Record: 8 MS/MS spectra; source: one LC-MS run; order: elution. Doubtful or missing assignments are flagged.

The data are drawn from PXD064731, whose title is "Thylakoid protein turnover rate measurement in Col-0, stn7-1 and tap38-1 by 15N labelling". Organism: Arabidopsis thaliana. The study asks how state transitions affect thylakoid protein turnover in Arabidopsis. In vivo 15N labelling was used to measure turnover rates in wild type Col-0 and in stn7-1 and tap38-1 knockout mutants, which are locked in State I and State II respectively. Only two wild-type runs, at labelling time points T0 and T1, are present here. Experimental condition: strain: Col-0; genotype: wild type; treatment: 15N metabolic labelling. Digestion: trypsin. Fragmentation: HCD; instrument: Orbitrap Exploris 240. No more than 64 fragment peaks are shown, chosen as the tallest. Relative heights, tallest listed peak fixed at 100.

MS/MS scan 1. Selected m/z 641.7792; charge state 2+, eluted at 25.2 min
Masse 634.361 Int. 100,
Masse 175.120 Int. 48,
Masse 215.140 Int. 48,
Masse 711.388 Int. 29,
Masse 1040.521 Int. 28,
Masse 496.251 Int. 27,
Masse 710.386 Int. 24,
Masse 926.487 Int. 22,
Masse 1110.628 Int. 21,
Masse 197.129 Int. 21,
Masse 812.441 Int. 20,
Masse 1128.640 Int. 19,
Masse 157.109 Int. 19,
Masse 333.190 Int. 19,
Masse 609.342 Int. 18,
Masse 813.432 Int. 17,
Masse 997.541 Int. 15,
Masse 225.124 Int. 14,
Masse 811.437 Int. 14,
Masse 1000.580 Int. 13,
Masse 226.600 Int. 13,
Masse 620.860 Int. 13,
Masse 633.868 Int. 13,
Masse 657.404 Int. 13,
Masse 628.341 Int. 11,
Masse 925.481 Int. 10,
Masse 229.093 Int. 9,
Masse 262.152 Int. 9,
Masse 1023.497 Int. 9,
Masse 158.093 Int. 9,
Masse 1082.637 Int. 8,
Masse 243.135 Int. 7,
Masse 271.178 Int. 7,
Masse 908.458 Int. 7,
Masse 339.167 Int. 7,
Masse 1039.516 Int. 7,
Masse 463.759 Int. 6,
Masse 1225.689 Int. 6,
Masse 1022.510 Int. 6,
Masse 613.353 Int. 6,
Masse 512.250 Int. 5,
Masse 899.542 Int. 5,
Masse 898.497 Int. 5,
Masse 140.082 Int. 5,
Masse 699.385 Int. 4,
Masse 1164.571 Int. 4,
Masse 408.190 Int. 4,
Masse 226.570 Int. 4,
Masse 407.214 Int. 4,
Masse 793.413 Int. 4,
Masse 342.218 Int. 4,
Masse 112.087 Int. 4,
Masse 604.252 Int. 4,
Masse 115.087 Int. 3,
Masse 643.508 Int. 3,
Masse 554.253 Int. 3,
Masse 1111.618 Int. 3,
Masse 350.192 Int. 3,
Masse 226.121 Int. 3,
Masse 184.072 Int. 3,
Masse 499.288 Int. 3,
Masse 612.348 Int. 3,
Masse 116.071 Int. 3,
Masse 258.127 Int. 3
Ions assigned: none
Proposed sequence: not identified

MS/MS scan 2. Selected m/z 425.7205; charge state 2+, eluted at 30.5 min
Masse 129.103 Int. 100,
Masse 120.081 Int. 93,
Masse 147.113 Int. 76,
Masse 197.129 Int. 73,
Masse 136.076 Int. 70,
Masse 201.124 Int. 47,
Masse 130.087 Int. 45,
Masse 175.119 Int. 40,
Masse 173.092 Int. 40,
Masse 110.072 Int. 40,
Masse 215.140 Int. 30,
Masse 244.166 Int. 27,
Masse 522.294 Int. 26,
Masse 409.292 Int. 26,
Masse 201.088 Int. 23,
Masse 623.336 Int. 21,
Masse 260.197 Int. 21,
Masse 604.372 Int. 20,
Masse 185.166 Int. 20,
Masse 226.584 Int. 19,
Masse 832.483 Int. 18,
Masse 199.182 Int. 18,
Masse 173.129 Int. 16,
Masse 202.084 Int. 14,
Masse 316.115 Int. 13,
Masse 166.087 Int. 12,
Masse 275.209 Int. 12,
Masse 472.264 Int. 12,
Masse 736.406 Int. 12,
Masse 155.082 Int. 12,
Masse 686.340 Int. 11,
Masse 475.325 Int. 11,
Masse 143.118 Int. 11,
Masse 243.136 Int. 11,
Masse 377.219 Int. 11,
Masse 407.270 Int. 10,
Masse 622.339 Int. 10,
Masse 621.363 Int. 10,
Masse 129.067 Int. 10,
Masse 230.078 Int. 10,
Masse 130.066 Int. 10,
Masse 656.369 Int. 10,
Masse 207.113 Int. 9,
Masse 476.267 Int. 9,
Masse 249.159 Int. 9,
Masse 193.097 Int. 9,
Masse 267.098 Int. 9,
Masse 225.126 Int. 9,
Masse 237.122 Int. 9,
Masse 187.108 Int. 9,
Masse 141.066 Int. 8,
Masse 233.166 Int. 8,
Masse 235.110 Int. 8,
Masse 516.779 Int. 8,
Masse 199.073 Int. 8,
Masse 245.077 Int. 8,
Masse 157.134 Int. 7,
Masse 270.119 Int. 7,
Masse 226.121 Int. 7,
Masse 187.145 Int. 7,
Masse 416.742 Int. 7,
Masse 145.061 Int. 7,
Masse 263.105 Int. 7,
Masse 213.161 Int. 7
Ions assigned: immonium F 120.081; y1-H2O+ 129.103; y1-NH3+ 130.087; y1+ 147.113; a2+ 202.084; b2+ 230.078; y2+ 260.197; y3+ 407.270; y4+ 522.294; y5+ 621.363
Proposed sequence: NDVDFLK
Probability correct: 85%
Runners-up: none of these (15%)
Mods: none
Formula: C38H59N9O13
Backbone bonds with an ion: 5 of 6
Residues whose order the peaks leave open: N1-D2

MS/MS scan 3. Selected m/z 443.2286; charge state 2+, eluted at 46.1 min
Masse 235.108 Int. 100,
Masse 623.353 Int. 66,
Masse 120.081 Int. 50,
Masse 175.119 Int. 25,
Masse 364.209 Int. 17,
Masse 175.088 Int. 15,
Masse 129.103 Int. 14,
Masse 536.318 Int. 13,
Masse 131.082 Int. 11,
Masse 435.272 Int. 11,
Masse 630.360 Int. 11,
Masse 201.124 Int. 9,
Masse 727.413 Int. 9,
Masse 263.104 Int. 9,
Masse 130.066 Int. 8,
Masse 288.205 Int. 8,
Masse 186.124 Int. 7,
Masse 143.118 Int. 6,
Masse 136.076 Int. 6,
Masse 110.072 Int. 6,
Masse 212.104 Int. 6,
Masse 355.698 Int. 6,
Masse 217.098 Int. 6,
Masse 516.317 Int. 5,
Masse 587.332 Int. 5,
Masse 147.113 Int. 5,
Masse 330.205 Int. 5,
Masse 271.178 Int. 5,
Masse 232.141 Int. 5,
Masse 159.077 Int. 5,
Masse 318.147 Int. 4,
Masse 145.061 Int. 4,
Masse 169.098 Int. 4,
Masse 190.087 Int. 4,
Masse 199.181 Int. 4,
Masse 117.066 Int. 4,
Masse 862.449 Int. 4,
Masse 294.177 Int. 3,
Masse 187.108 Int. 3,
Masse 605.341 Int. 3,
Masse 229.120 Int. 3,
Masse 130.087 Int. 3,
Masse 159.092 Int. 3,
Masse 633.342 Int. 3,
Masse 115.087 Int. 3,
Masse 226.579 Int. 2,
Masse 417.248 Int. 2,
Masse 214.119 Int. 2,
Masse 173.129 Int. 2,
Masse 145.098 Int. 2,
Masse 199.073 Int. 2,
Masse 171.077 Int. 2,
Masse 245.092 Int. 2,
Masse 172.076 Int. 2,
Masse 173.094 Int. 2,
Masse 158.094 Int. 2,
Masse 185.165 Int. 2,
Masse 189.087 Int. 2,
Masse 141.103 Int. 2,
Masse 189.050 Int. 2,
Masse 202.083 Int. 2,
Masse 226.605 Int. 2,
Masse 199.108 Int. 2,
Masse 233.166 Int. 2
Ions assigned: immonium F 120.081; y1-NH3+ 158.094; int ST-H2O 171.077; y1+ 175.119; int ST 189.087; a2+ 235.108; b2-H2O+ 245.092; b2+ 263.104; y2-NH3+ 271.178; y2+ 288.205; y3+ 435.272; y4+ 536.318; y5-H2O+ 605.341; y5+ 623.353
Proposed sequence: DFSTFIR
Probability correct: 85%
Runners-up: none of these (15%)
Mods: none
Formula: C41H60N10O12
Backbone bonds with an ion: 5 of 6
Residues whose order the peaks leave open: D1-F2

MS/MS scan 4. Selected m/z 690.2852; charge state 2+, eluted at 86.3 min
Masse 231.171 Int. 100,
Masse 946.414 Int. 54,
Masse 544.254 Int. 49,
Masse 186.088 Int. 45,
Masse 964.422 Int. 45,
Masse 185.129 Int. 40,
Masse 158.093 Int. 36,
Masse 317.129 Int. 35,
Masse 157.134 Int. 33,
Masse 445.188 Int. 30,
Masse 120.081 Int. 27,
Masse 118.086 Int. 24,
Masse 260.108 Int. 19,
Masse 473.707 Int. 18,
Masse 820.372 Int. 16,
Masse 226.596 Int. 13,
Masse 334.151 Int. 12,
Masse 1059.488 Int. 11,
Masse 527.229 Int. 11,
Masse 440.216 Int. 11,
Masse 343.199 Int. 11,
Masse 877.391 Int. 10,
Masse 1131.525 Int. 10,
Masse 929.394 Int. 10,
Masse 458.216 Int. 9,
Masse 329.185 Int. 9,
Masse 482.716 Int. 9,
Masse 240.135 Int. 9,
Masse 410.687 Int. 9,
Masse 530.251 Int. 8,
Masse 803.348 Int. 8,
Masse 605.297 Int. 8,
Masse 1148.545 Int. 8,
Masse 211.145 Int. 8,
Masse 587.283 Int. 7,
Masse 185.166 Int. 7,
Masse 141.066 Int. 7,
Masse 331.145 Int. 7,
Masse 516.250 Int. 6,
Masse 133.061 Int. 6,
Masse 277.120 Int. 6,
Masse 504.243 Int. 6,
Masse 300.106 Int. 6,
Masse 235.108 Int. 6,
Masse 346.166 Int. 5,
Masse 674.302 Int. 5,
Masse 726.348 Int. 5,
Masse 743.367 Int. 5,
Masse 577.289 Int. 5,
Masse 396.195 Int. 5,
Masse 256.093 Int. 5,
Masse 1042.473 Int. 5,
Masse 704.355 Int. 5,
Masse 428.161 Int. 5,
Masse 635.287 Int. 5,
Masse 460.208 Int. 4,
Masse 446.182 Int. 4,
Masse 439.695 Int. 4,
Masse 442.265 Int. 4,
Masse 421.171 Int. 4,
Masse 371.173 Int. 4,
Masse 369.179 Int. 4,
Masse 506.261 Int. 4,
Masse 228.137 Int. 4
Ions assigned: none
Proposed sequence: unidentified
A peptide near this m/z would explain some peaks: NAMQVFEGSLALV [z=2] - y1+ 118.086; b2+ 186.088; y2+ 231.171; b3+ 317.129; b4+ 445.188; b5+ 544.254; b8+ 877.391; b9+ 964.422; b11+ 1148.545

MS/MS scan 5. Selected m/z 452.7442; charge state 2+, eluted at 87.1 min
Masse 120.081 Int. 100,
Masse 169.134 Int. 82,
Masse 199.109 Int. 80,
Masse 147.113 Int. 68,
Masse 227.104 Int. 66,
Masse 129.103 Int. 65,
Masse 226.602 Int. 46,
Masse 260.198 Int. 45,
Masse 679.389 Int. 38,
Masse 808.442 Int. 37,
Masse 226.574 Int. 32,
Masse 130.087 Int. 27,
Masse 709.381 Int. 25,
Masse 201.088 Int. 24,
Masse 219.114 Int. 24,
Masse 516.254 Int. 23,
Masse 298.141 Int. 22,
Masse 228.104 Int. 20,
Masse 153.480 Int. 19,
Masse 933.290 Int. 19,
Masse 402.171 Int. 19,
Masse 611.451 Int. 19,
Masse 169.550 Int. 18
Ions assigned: none
Proposed sequence: unidentified

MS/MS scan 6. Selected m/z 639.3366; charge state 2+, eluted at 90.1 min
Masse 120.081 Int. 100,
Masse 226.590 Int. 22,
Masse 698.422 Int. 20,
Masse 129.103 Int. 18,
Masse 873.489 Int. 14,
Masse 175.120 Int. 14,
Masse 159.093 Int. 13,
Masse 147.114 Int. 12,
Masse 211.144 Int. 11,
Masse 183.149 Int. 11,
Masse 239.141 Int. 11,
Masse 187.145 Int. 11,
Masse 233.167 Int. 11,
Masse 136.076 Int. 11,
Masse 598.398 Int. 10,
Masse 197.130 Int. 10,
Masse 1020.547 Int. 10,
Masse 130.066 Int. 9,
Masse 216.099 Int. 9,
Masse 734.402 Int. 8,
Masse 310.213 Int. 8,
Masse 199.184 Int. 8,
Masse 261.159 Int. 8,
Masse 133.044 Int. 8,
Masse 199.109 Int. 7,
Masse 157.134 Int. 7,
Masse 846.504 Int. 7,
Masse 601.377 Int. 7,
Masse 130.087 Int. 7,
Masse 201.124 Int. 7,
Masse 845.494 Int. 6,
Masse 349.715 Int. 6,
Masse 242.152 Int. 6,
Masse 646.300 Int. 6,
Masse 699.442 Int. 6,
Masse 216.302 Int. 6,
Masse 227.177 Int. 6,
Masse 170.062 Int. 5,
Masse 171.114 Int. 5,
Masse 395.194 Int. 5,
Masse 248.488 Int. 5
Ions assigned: none
Proposed sequence: no reliable match

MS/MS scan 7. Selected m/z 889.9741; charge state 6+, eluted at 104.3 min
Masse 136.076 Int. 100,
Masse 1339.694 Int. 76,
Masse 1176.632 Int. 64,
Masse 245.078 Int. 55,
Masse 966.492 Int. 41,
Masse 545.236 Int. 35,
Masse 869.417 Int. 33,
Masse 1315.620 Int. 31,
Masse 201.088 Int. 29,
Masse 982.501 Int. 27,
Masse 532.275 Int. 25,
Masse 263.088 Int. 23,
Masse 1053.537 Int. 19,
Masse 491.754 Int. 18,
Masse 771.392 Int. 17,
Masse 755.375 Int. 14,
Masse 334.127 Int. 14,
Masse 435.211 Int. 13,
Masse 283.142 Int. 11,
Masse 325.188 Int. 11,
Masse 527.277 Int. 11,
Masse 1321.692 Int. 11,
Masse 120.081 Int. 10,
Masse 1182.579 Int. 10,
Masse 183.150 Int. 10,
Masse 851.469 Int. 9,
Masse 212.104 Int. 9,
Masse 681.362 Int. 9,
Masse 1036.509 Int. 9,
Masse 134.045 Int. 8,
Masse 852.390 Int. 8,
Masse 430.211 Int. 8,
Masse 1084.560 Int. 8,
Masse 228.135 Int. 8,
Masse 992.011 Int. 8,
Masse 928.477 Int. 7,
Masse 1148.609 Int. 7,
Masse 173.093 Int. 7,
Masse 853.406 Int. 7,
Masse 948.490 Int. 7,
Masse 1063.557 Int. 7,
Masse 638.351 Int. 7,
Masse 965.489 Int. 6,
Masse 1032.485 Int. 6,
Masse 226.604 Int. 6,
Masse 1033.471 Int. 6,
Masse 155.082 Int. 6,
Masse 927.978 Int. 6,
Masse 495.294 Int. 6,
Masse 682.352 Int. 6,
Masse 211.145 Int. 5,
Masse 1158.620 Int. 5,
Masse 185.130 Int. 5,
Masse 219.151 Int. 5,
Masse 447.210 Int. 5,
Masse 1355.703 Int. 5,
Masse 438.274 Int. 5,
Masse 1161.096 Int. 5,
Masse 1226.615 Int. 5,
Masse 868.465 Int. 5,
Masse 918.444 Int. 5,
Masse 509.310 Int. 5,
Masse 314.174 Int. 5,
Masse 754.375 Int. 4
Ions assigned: none
Proposed sequence: none found

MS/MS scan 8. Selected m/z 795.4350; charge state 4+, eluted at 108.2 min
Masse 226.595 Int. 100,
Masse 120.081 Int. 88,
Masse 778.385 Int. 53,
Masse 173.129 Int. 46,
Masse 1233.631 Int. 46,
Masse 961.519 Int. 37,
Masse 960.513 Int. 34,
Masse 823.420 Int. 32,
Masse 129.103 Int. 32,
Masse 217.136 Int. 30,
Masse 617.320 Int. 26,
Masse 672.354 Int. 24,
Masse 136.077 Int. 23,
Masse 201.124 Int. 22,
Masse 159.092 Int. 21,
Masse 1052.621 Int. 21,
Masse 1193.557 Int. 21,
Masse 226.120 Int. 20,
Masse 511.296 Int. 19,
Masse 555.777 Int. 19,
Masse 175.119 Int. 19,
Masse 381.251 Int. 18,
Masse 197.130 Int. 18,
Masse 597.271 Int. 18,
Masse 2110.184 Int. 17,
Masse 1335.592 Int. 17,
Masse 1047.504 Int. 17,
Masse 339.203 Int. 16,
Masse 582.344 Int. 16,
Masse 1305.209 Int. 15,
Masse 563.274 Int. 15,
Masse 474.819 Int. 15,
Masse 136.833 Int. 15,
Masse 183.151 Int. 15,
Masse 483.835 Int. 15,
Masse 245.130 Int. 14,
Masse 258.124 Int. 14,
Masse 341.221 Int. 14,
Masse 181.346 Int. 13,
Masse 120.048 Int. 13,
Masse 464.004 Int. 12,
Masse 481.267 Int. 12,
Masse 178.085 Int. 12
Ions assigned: none
Proposed sequence: unassigned